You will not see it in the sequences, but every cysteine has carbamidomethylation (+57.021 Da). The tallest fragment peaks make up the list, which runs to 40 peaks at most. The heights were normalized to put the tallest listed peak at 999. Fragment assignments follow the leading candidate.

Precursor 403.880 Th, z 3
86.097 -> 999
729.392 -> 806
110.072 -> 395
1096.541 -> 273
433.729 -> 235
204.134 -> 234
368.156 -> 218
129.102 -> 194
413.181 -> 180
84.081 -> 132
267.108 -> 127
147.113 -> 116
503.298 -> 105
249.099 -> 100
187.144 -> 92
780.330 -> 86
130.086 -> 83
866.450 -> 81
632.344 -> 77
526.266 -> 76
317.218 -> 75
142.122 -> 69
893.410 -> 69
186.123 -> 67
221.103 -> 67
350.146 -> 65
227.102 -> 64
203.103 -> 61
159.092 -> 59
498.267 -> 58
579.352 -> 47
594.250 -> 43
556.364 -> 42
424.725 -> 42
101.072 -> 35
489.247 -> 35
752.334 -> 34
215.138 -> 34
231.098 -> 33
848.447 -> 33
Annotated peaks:
mz,ion
147.113,y1 +K
204.134,y2 +G
317.218,y3 +I
503.298,y4 +W
632.344,y5 +E
729.392,y6 +P
866.450,y7 +H
433.729,y7 2+
1096.541,y9 +TE
215.138,b2 +LT
893.410,b7
129.102,y1-H2O
130.086,y1-NH3
186.123,y2-H2O
848.447,y7-H2O
424.725,y7-H2O 2+
489.247,y8-H2O 2+
187.144,a2
203.103,internal-TE-CO
227.102,internal-PE
231.098,internal-TE
249.099,internal-EH-H2O
267.108,internal-EH
350.146,internal-TEH-H2O
368.156,internal-TEH
413.181,internal-PEW
526.266,internal-PEWI
84.081,imm K-NH3
86.097,imm L/I
110.072,imm H
159.092,imm W
First choice: LTEHPEWIGK
Chance of being right: 99%
Modifications: none
Theoretical neutral mass: 1208.6190 Da
Explained intensity: 91%
Bond coverage: 9 of 9
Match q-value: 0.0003
Taxon: Sordaria macrospora
Measured neutral mass: 1208.618 Da
Order not shown by the fragments: none

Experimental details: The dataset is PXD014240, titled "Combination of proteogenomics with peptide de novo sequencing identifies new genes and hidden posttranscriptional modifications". Origin (species): Sordaria macrospora. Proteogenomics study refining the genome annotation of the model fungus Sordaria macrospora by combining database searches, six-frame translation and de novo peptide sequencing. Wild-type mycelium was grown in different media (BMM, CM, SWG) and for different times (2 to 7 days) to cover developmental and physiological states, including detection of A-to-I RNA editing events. Conditions of this sample: strain: R19027 (wild type); genotype: wild type; genome: PRJNA391581; material: mycelium; time: 7 days; medium: BMM liquid medium; method: trypsin digestion, pH 8. Proteins were cut into peptides with trypsin.